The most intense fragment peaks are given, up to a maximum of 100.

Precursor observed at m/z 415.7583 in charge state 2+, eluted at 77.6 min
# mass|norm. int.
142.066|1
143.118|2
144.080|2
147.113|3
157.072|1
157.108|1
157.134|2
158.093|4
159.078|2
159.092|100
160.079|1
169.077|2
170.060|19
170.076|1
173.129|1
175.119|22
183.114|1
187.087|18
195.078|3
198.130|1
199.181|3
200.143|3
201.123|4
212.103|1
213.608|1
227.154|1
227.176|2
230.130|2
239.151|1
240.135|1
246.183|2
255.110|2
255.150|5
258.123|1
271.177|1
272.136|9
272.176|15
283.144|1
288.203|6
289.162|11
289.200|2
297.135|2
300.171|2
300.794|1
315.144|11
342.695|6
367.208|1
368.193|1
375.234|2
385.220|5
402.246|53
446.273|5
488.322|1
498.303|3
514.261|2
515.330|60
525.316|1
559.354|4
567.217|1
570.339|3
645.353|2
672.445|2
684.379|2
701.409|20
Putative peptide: SALISALR - 90%
Theoretical neutral mass: 829.5022 Da
Mass error: -0.1 ppm
Matched intensity: 11%
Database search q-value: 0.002
Taxon: Rattus norvegicus
Observed mass: 829.502 Da
Annotation:
mz,ion
175.119,y1
288.203,y2
446.273,y4
559.354,y5
672.445,y6
159.078,b2
157.108,y1-H2O
158.093,y1-NH3
271.177,y2-NH3

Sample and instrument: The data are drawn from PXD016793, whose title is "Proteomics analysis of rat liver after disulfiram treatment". Sample organism: Rattus norvegicus. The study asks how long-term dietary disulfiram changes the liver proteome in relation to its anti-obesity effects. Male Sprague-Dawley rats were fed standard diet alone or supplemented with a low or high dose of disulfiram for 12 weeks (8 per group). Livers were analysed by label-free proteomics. Sample details: strain: Sprague-Dawley; material: liver; treatment: none (standard diet alone); dose: 0 mg/kg body weight; medium: standard diet; time: 12 weeks. Proteins were subjected to digestion with trypsin. Setup: Q Exactive, HCD.